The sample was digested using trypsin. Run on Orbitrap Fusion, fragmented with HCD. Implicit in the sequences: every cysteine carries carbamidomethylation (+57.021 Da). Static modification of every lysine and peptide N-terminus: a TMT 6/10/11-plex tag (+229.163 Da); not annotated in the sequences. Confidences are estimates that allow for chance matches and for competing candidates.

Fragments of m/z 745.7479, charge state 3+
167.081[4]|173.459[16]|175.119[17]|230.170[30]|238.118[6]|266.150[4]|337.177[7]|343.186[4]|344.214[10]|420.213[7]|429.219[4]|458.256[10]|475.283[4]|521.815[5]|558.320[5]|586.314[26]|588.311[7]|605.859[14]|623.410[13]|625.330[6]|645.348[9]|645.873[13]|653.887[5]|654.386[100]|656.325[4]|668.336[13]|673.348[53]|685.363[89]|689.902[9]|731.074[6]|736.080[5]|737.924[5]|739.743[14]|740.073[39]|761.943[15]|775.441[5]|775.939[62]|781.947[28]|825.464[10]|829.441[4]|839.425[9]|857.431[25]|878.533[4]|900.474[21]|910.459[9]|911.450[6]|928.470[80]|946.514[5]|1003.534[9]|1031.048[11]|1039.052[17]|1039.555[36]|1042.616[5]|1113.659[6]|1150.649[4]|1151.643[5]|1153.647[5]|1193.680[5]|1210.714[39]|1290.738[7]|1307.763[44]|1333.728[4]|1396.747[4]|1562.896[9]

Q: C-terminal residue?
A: Arginine (R).

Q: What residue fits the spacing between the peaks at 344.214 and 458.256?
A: The residue mass of asparagine (N) is 114.043, which matches the gap of 114.042.

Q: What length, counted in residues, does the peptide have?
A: Peptide length = 17 residues.

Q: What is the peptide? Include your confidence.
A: NNQSPSAPPAKPPSTQR
Match confidence: confident

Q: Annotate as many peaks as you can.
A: y1 175.12 | y5 588.31 | y6 685.36 | y6^2+ 343.19 | y7 1042.62 | y7^2+ 521.82 | y8 1113.66 | y9 1210.71 | y9^2+ 605.86 | y10 1307.76 | y10^2+ 654.39 | y11^2+ 689.90 | y13 1562.90 | y13^2+ 781.95 | y14^2+ 825.46 | y16^2+ 946.51 | b1 344.21 | b2 458.26 | b3 586.31 | b4 673.35 | b6 857.43 | b7 928.47 | b11^2+ 775.94 | y6-17 668.34 | y9-17 1193.68 | y10-17 1290.74 | y10-17^2+ 645.87 | b4-17 656.33 | b6-18 839.43 | b7-18 910.46 | b7-17 911.45 | a3 558.32 | a4 645.35 | a6 829.44 | a7 900.47 | prec-18^3+ 739.74 | prec-17^3+ 740.07 | int APP 266.15 | int PPAK 623.41 | cleaved tag 230.17

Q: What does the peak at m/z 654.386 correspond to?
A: m/z 654.386 is y10^2+: the last 10 residues (PPAKPPSTQR), charge 2+.

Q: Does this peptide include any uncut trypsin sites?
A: No, none.

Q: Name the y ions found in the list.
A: y1, y5, y6, y7, y8, y9, y10, y11, y13, y14 and y16.

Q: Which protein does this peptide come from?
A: A-kinase anchor protein 4 (AKAP4, Q5JQC9), residues 187 to 203.